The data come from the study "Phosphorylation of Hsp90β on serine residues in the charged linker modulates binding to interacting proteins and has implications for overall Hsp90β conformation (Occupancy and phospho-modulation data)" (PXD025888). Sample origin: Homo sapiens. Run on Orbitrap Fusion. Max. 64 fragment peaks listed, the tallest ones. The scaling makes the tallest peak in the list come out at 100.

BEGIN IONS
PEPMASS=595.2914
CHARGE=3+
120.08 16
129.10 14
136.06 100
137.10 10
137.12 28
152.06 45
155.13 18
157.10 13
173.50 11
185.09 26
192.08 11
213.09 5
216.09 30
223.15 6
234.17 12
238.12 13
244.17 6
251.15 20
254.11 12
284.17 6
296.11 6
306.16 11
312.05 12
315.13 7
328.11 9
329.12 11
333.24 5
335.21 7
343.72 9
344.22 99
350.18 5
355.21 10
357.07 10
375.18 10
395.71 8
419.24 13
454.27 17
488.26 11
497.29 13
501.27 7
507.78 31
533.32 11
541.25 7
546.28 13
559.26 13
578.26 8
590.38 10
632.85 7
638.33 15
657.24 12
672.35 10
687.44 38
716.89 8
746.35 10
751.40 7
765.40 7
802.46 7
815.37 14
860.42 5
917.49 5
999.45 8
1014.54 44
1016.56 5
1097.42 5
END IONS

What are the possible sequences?
SPS[Phospho]PAHLPDDPK[Label:13C(6)15N(2)]VAEK[Label:13C(6)15N(2)] (0.95)

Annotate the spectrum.
y1-H2O 137.12
y1 155.13
a2 157.10
b2 185.09
internal-PD 213.09
internal-HL-CO 223.15
internal-PK[Label:13C(6)15N(2)] 234.17
internal-HL 251.15
b3-H3PO4 254.11
y2 284.17
internal-PAH 306.16
internal-PDD 328.11
b6²⁺ 329.12
internal-PK[Label:13C(6)15N(2)]V 333.24
y6-H2O²⁺ 335.21
y6²⁺ 344.22
y3 355.21
internal-PAHL 419.24
y4 454.27
y9²⁺ 507.78
internal-PK[Label:13C(6)15N(2)]VAE 533.32
b6-H3PO4 559.26
y5 590.38
y11²⁺ 632.85
b6 657.24
b7-H3PO4 672.35
y6 687.44
y13²⁺ 716.89
y14-H3PO4²⁺ 751.40
y7 802.46
b15²⁺ 815.37
y8 917.49
b10-H3PO4 999.45
y9 1014.54
b10 1097.42

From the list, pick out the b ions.
b2, b6, b10 and b15.

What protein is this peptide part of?
La-related protein 4B (LARP4B, Q92615), residues 599 to 614.